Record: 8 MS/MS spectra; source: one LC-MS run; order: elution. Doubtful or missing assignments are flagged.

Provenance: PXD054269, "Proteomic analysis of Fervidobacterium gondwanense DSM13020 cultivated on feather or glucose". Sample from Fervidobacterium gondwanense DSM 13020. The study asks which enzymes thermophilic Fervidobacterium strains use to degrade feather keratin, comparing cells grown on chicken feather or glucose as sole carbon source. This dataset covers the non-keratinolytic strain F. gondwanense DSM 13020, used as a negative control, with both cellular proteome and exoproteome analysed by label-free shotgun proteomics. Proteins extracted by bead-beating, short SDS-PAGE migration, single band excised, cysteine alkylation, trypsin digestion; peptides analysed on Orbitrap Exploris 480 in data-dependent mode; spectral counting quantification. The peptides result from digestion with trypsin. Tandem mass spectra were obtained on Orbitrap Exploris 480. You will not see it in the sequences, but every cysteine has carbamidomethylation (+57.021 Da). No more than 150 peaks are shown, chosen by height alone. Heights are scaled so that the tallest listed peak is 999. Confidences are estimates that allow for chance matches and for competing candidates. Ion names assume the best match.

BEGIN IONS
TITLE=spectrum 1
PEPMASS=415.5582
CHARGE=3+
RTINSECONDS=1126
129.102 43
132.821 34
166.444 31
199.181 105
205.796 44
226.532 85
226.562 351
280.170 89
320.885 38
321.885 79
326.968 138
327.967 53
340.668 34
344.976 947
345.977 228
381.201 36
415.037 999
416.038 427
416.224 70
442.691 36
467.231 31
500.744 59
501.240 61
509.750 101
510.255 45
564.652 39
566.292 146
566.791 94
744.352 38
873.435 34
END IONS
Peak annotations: y4++ at 280.170, y6++ at 381.201, y8++ at 509.750, y9++ at 566.292, y6-NH3 at 744.352, y8-H2O++ at 500.744, y8-NH3++ at 501.240, a2 at 199.181, y8++ M+1 at 510.255, y9++ M+1 at 566.791
Candidates, best first:
  ILQESDERVR: 90%
Molecular formula: C51H89N17O19; Precursor error: +0.6 ppm; Bond coverage: 4 of 9; Source protein: 8-amino-7-ketopelargonate synthase (SAMN02745226_01147, A0A1M7SQR0)

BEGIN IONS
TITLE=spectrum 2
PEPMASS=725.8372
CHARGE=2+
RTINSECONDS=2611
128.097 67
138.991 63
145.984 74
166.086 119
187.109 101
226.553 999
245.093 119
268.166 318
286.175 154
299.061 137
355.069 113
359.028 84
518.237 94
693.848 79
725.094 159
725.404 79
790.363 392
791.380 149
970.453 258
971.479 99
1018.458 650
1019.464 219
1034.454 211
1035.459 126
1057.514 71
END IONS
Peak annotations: y7 at 790.363, y9 at 1018.458, b2 at 187.109, b3 at 286.175, b3-H2O at 268.166, y9 M+1 at 1019.464
Candidates, best first:
  VSVM(+15.99)PMPNSSTER: 65%
  VSVMPM(+15.99)PNSSTER: 25%
The peaks do not settle the modification site.
Source protein: Carbohydrate ABC transporter substrate-binding protein, CUT1 family (SAMN02745226_00049, A0A1M7RR52)

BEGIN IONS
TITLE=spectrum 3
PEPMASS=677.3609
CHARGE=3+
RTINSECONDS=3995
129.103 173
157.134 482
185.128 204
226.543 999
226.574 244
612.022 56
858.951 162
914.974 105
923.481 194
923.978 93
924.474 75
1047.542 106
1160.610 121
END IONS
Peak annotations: y9 at 1047.542, y10 at 1160.610, y15++ at 858.951, y16++ at 923.481, b2 at 185.128, y1-H2O at 129.103, y16-NH3++ at 914.974, a2 at 157.134, y16++ M+1 at 923.978, y16++ M+2 at 924.474
Candidates, best first:
  ALEDEAIKIAKEDIETNK: 60%

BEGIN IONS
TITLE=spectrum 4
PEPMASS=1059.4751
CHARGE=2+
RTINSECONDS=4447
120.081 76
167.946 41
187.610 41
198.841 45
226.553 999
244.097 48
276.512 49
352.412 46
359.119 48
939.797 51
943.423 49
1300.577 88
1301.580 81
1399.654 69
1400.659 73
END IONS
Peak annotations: y8 at 943.423, y11 at 1300.577, y12 at 1399.654, imm(F) at 120.081, y11 M+1 at 1301.580, y12 M+1 at 1400.659
Candidates, best first:
  FNDDQVVDEINNYGANYK: 60%

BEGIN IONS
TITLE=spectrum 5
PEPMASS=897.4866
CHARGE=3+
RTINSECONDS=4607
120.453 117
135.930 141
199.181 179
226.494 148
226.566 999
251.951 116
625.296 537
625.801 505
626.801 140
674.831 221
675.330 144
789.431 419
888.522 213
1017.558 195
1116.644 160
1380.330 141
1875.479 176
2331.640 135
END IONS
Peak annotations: y8 at 789.431, y9 at 888.522, y10 at 1017.558, y11 at 1116.644, a2 at 199.181
Candidates, best first:
  IIPPLITGHEM(+15.99)AGEVVEVGSAVTQVK: 60%

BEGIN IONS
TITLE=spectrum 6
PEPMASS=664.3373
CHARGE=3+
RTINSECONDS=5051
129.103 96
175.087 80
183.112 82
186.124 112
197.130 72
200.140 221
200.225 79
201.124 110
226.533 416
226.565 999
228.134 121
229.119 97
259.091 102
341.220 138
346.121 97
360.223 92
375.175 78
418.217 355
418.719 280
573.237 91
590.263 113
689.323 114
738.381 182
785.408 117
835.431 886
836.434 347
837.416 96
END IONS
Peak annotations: y3 at 360.223, y6 at 738.381, y7 at 835.431, y7++ at 418.217, b2 at 228.134, b3 at 341.220, b7 at 785.408, y1-H2O at 129.103, a2 at 200.140, int. EV-CO at 201.124, int. EV at 229.119, int. EE at 259.091, int. PYNTNV at 689.323, y7++ M+1 at 418.719, y7 M+1 at 836.434
Candidates, best first:
  NLLTDEVEELPYNTNVK: 90%
Molecular formula: C87H139N21O32; Precursor error: +0.3 ppm; Bond coverage: 6 of 16; Source protein: Serine protease, subtilisin family (SAMN02745226_01890, A0A1M7TDR3)

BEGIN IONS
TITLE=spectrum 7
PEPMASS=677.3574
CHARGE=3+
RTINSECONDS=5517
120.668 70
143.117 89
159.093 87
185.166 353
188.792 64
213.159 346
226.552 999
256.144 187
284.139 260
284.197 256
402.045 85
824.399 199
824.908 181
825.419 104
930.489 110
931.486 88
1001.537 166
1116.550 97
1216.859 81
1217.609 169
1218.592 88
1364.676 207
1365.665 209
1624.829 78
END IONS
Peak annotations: y7 at 930.489, y8 at 1001.537, y9 at 1116.550, y10 at 1217.609, y11 at 1364.676, y13++ at 824.399, b2 at 213.159, b3 at 284.197, a2 at 185.166, int. PW-CO at 256.144, int. PW at 284.139, imm(W) at 159.093, y7 M+1 at 931.486
Candidates, best first:
  IVAVPWFTDAGMLYYRK: 99%
Molecular formula: C98H144N22O23S; Precursor error: +0.4 ppm; Bond coverage: 8 of 16; Source protein: Carbohydrate ABC transporter substrate-binding protein, CUT1 family (SAMN02745226_00049, A0A1M7RR52)

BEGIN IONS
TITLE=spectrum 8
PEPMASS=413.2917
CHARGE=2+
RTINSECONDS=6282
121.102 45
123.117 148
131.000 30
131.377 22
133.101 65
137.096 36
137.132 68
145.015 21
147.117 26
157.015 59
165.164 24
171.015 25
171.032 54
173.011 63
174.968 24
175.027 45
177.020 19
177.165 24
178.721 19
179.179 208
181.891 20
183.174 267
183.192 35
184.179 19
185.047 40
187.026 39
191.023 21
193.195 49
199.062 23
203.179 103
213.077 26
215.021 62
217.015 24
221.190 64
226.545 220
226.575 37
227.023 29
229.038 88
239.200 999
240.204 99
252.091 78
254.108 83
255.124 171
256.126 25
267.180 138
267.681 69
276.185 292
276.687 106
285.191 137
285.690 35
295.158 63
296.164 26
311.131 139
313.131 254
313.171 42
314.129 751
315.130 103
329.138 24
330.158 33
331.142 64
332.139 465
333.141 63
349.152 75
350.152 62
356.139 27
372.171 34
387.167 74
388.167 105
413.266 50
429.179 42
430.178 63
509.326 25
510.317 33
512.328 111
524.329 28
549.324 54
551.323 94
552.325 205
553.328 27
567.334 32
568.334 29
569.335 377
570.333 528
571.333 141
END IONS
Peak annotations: no assignments
Candidates, best first: no peptide assigned